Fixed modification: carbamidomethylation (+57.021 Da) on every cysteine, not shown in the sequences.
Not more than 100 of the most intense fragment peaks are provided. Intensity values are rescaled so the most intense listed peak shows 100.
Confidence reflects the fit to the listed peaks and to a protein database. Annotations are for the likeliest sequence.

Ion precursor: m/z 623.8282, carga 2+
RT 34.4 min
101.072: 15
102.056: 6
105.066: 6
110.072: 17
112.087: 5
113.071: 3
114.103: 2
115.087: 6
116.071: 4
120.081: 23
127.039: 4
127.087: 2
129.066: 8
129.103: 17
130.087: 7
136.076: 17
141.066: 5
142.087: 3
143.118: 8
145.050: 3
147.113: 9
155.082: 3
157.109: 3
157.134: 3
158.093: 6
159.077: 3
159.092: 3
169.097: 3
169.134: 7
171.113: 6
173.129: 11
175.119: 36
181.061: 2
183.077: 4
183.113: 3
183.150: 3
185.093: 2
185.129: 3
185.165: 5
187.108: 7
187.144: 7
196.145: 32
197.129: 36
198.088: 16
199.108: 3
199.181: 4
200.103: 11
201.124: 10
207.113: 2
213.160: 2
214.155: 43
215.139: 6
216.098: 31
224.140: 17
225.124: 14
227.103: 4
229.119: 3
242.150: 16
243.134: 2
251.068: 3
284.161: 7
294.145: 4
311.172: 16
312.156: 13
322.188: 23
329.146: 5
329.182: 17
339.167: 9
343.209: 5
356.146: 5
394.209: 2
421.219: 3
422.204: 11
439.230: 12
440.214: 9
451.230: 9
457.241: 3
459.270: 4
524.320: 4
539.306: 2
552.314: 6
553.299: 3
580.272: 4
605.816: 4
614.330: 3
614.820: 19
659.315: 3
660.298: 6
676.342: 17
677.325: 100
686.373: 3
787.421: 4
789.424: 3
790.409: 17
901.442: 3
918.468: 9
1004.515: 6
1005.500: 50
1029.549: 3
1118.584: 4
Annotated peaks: 175.119 is y(1), 322.188 is y(2), 451.230 is y(3), 580.272 is y(4), 677.325 is y(5), 339.167 is y(5)++, 790.409 is y(6), 918.468 is y(7), 1005.500 is y(8), 1118.584 is y(9), 242.150 is b(2), 329.182 is b(3), 457.241 is b(4), 157.109 is y(1)-H2O, 158.093 is y(1)-NH3, 659.315 is y(5)-H2O, 660.298 is y(5)-NH3, 901.442 is y(7)-NH3, 224.140 is b(2)-H2O, 225.124 is b(2)-NH3, 311.172 is b(3)-H2O, 312.156 is b(3)-NH3, 439.230 is b(4)-H2O, 440.214 is b(4)-NH3, 552.314 is b(5)-H2O, 553.299 is b(5)-NH3, 101.072 is a(1), 214.155 is a(2), 614.820 is p-H2O++, 173.129 is internal LS-CO, 183.113 is internal LS-H2O, 198.088 is internal SQ-H2O, 199.108 is internal PE-CO, 201.124 is internal LS, 216.098 is internal SQ, 227.103 is internal PE, 356.146 is internal PEQ[Deamidated], 102.056 is E immonium, 112.087 is R-NH3 immonium, 120.081 is F immonium
Top hit: QLSQIPEQ[Deamidated]FR, probability 99%
Molecular formula: C55H87N15O18 | Mass error: +5.2 ppm | Cleavages seen: 9 of 9

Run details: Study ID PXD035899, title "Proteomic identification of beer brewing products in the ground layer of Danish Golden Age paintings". The protein sample was treated with trypsin for digestion. Instrument: Q Exactive HF, HCD.